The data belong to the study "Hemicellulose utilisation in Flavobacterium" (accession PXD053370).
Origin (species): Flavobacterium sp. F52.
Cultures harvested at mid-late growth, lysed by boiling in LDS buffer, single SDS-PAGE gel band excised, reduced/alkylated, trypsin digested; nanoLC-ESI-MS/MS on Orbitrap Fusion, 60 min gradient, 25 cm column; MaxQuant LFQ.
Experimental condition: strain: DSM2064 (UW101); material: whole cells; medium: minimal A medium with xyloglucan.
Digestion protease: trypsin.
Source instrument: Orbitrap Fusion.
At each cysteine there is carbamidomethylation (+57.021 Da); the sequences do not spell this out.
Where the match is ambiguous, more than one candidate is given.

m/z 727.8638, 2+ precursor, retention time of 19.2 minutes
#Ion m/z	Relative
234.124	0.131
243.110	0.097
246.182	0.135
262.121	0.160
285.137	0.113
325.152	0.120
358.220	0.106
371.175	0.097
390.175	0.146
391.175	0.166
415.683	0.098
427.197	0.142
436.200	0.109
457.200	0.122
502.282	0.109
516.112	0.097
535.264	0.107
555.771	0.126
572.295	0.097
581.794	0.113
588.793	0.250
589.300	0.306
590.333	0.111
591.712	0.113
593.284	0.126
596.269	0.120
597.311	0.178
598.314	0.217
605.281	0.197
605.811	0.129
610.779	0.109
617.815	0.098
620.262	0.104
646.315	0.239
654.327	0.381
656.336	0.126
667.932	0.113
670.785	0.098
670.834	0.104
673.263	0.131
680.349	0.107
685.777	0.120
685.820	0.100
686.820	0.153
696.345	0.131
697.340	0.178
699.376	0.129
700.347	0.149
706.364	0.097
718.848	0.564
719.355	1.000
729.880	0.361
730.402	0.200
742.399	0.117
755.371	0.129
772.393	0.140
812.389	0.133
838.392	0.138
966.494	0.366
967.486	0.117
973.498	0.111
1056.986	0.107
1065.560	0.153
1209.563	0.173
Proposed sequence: FNQVKDDFNTVK (prob. 99%)
PTMs: none
Precursor error: -4.9 ppm
Cleavages seen: 6 of 11
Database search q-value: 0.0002
Residues the ladder does not order: D6-T10, V11-K12
Fragment annotation: 234.12 = a2 | 243.11 = internal NQ | 246.18 = y2 | 262.12 = b2 | 390.18 = b3 | 415.68 = b7-NH3(2+) | 588.79 = y10-NH3(2+) | 589.30 = y10-NH3(2+) 13C | 590.33 = y5-H2O | 596.27 = b10-H2O(2+) | 597.31 = y10(2+) | 605.28 = b10(2+) | 654.33 = y11(2+) | 718.85 = p-H2O(2+) | 719.36 = p-NH3(2+) | 838.39 = y7 | 966.49 = y8 | 1065.56 = y9 | 1209.56 = b10